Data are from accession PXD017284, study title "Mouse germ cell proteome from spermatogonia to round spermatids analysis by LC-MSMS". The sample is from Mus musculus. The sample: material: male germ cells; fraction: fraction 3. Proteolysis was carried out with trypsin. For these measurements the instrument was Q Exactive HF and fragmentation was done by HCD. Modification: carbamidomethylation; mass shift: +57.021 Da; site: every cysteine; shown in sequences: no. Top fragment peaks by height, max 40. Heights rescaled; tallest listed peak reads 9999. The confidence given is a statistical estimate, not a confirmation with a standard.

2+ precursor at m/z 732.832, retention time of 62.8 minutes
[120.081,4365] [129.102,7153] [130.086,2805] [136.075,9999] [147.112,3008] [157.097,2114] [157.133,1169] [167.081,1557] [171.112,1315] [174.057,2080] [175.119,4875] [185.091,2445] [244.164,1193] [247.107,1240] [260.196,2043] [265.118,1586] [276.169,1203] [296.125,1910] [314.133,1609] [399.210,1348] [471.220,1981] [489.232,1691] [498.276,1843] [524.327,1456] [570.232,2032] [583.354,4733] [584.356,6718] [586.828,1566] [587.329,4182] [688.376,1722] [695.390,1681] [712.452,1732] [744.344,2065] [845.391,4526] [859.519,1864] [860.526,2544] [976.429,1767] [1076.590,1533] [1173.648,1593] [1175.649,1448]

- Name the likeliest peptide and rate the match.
  [Gln->pyro-Glu]-QLYTMTMDVHSR - 99%

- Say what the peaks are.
  136.075 = imm Y | 175.119 = y1 | 845.391 = y7 | 744.344 = y6 | 471.220 = b4-H2O | 498.276 = y4 | 976.429 = y8 | 489.232 = b4 | 399.210 = y3

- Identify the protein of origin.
  RNA cytidine acetyltransferase (Nat10, Q8K224), residues 159 to 170.

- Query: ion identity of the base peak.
  Peak m/z 136.075 -> imm Y: the immonium ion of tyrosine.

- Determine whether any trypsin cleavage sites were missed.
  Zero.